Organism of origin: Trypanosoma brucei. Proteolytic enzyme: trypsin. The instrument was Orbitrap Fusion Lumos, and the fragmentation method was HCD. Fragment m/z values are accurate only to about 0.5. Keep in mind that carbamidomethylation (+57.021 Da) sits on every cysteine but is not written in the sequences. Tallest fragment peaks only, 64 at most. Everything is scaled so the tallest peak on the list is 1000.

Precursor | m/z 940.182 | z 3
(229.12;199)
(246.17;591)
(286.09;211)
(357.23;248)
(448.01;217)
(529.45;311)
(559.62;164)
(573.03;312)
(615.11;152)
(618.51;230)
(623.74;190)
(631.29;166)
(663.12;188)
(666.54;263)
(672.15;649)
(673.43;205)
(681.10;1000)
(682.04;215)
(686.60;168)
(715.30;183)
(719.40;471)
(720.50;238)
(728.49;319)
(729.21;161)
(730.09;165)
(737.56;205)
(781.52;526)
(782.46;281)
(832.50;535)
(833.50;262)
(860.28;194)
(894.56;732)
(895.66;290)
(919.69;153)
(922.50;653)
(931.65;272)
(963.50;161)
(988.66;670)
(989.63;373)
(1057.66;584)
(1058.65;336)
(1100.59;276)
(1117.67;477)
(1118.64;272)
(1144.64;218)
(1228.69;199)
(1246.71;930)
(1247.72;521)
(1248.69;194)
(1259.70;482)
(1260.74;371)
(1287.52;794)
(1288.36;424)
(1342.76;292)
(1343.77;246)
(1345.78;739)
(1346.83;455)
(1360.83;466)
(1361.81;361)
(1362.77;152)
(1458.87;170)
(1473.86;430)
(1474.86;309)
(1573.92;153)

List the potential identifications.
SLRPLVDLYSDTLVEEGVLTKEDVK [strong]

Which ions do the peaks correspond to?
229.12 y2-NH3, 246.17 y2, 357.23 b3, 448.01 b8++, 529.45 b9++, 573.03 b10++, 618.51 y5, 666.54 b6, 672.15 b12-H2O++, 673.43 y12++, 681.10 b12++, 719.40 y6, 720.50 y6 iso1, 728.49 b13-H2O++, 730.09 y13++, 737.56 b13++, 781.52 b7, 782.46 b7 iso1, 832.50 y7, 833.50 y7 iso1, 894.56 b8, 895.66 b8 iso1, 931.65 y8, 988.66 y9, 989.63 y9 iso1, 1057.66 b9, 1058.65 b9 iso1, 1100.59 y10-NH3, 1117.67 y10, 1118.64 y10 iso1, 1144.64 b10, 1228.69 y11-H2O, 1246.71 y11, 1247.72 y11 iso1, 1259.70 b11, 1260.74 b11 iso1, 1287.52 b23++, 1342.76 b12-H2O, 1343.77 b12-H2O iso1, 1345.78 y12, 1346.83 y12 iso1, 1360.83 b12, 1361.81 b12 iso1, 1458.87 y13, 1473.86 b13, 1474.86 b13 iso1